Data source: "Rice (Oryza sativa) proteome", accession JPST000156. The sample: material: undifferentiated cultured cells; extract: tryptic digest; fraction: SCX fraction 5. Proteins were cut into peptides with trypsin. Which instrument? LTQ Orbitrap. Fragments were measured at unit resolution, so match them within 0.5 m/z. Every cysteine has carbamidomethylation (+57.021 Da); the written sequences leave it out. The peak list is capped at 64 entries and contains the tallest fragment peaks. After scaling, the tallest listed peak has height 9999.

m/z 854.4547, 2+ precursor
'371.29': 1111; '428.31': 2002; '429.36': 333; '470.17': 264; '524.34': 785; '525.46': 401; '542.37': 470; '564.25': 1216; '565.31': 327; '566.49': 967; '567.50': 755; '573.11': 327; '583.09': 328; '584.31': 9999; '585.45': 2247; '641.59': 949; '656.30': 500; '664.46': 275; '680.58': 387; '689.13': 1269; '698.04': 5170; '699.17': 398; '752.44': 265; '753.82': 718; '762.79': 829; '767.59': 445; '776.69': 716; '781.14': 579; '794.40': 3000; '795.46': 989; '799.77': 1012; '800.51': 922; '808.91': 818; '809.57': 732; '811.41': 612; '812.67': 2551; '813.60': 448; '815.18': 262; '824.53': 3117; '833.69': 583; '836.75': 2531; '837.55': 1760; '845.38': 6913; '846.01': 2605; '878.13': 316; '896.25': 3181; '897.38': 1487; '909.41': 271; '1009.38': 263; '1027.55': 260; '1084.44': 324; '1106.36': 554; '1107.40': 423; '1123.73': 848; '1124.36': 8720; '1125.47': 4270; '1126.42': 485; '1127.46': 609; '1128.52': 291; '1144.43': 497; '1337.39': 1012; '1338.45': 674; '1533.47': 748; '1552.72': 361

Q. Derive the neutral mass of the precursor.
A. From (m/z − 1.00728) × 2 we get 1706.895 Da.

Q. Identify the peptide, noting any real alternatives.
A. ALELHGCDLDGRPVR [99%]

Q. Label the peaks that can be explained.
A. y3 371.29, b5 564.25, b5 isotope 565.31, y5-H2O 566.49, y5 584.31, y5 isotope 585.45, y11^2 641.59, y12^2 698.04, y13^2 762.79, b7 781.14, y7 812.67, y7 isotope 813.60, precursor-H2O^2 845.38, b8 896.25, b8 isotope 897.38, y8-H2O 909.41, b9 1009.38, b10-H2O 1106.36, b10-H2O isotope 1107.40, b10 1124.36, b10 isotope 1125.47, y10-NH3 1127.46, y10-NH3 isotope 1128.52, y10 1144.43, b12 1337.39, b12 isotope 1338.45